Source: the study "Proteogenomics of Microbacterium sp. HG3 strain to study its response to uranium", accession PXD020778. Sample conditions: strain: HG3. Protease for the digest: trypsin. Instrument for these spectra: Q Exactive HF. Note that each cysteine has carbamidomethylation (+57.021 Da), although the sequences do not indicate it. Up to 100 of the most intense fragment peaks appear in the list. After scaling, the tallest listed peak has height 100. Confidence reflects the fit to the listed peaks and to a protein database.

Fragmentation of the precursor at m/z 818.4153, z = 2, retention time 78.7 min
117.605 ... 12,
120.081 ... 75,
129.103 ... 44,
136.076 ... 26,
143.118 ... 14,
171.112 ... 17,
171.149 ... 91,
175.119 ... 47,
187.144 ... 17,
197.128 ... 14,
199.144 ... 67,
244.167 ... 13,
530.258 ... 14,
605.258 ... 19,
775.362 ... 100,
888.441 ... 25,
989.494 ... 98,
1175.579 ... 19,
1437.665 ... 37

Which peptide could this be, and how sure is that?
VVFDSVTLGIEEGDR - 0.99

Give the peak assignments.
120.081 (immonium F), 143.118 (internal-LG-CO), 171.112 (internal-LG), 171.149 (a2), 175.119 (y1), 199.144 (b2), 530.258 (b5-H2O), 605.258 (y5), 775.362 (y7), 888.441 (y8), 989.494 (y9), 1175.579 (y11), 1437.665 (y13)

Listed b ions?
b2.